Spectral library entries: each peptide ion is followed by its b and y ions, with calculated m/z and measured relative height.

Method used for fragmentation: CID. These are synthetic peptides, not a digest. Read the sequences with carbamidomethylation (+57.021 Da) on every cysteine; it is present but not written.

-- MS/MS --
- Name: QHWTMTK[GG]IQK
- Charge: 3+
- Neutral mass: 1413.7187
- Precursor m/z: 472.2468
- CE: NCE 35
147.1128 38 y1,
194.6314 1 y3(2+),
226.6057 2 b3(2+),
266.1248 3 b2,
275.1714 51 y2,
277.1295 2 b4(2+),
315.7003 26 y4(2+),
342.6497 5 b5(2+),
366.2242 91 y5(2+),
388.2554 100 y3,
393.1736 9 b6(2+),
431.7444 25 y6(2+),
452.2041 17 b3,
482.2682 21 y7(2+),
514.2426 14 b7(2+),
553.2518 26 b4,
570.7845 29 b8(2+),
575.3079 59 y8(2+),
630.3933 63 y4,
634.8138 29 b9(2+),
643.8373 11 y9(2+),
684.2922 12 b5,
731.4410 82 y5,
785.3399 11 b6,
862.4815 12 y6

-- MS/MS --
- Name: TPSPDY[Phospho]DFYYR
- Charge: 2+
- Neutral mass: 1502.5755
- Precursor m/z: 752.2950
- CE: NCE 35
286.1397 7 b3,
338.1823 10 y2,
383.1925 1 b4,
498.2195 5 b5,
501.2456 11 y3,
503.6890 1 y6(2+),
561.2024 5 y7(2+),
609.7288 86 y8(2+),
648.3140 22 y4,
653.2448 100 y9(2+),
701.7712 43 y10(2+),
741.2491 5 b6,
763.3409 8 y5,
856.2761 9 b7,
1003.3445 2 b8,
1006.3706 13 y6,
1121.3976 11 y7,
1166.4078 2 b9,
1218.4503 49 y8,
1305.4824 16 y9,
1329.4711 4 b10

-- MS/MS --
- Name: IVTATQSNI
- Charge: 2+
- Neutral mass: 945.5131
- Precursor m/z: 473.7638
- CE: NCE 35
213.1598 42 b2,
246.1448 15 y2,
314.2074 17 b3,
333.1768 77 y3,
385.2445 38 b4,
461.2354 90 y4,
486.2922 52 b5,
562.2831 48 y5,
614.3508 100 b6,
633.3203 19 y6,
701.3828 25 b7,
734.3679 71 y7,
815.4258 77 b8,
833.4363 4 y8